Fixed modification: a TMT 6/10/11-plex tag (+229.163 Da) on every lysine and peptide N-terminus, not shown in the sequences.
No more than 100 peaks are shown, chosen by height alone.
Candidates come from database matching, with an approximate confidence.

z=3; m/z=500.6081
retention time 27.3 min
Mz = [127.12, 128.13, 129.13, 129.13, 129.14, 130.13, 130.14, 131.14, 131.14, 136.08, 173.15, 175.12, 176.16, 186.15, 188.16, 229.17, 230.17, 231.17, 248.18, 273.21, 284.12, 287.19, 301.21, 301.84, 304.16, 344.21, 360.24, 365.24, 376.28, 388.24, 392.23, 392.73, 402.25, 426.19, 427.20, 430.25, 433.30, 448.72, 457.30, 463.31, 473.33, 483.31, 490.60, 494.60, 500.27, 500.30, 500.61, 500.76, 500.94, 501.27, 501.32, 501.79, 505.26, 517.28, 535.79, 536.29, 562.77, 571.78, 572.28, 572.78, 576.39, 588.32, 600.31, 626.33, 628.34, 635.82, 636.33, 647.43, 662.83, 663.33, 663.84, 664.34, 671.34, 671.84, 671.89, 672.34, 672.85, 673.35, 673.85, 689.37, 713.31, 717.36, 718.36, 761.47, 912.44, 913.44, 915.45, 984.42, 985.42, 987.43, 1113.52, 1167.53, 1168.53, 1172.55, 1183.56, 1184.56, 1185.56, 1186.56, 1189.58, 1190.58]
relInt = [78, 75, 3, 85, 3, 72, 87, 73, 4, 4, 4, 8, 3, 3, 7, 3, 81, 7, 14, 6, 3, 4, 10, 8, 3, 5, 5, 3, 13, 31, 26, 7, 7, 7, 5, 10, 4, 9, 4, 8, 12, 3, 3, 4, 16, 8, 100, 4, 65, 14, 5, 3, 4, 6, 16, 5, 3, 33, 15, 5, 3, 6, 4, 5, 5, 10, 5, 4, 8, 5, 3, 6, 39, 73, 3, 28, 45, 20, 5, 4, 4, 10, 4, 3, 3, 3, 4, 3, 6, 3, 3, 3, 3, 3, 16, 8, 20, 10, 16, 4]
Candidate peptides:
#1 AESAENALSK, carrying a sodium ion in place of a proton (+21.982 Da) at an undetermined site [40%]
#2 other [60%]
Neutral mass: 1498.802 Da
Fragment assignments: 376.28 [y1], 463.31 [y2], 576.39 [y3], 647.43 [y4], 761.47 [y5], 535.79 [y8++], 600.31 [y9++], 301.21 [b1], 430.25 [b2], 517.28 [b3], 588.32 [b4], 273.21 [a1], 402.25 [a2], 494.60 [precursor-H2O+++], 500.61 [precursor+++], 230.17 [cleaved tag], 127.12 [reporter ion], 128.13 [reporter ion], 129.13 [reporter ion], 129.13 [reporter ion], 129.14 [reporter ion], 130.13 [reporter ion], 130.14 [reporter ion], 131.14 [reporter ion], 131.14 [reporter ion], 231.17 [cleaved tag M+1], 500.94 [precursor+++ M+1], 501.27 [precursor+++ M+2], 536.29 [y8++ M+1]

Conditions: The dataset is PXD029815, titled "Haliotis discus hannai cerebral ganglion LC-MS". Sample source (organism): Haliotis discus hannai. Experimental condition: run type: fraction series; material: cerebral ganglion; time of day: 00:00 (group D) and 12:00 (group L) mixed in TMT set. Protease for the digest: trypsin. Spectra were acquired by HCD fragmentation; the instrument was LTQ FT.